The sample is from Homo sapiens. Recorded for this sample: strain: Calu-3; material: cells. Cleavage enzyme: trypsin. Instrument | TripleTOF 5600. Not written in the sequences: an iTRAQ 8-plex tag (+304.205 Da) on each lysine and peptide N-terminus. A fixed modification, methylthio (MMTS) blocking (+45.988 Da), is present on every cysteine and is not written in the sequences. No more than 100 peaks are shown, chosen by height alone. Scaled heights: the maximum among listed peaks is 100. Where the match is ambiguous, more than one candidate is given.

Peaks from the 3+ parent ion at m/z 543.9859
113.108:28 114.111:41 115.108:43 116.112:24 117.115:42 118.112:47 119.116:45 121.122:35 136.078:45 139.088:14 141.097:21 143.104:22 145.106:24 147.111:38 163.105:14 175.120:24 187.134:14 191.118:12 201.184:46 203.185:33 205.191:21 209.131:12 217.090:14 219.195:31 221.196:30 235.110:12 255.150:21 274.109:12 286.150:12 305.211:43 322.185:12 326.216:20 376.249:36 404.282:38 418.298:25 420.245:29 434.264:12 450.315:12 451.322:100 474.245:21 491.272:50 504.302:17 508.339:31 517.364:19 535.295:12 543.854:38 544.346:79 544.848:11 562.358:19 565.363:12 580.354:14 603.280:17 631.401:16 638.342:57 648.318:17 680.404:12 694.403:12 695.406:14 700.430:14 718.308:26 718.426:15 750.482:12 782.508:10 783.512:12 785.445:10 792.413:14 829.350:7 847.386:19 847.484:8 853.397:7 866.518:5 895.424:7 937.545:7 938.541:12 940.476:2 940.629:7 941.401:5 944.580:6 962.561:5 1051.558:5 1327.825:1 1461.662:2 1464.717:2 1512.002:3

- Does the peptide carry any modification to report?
  No modification to report.

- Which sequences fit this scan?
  {"VLGGSFADQK": "99%"}

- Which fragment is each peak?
  m/z 113.108: tag reporter
m/z 114.111: tag reporter
m/z 115.108: tag reporter
m/z 116.112: tag reporter
m/z 117.115: tag reporter
m/z 118.112: tag reporter
m/z 119.116: tag reporter
m/z 121.122: tag reporter
m/z 305.211: whole tag
m/z 404.282: b1
m/z 451.322: y1
m/z 491.272: y6-H2O²⁺
m/z 517.364: b2
m/z 562.358: y2-NH3
m/z 631.401: b4
m/z 694.403: y3
m/z 700.430: b5-H2O
m/z 718.426: b5
m/z 847.484: b6-H2O
m/z 1051.558: b8

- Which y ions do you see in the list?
  y1 and y3.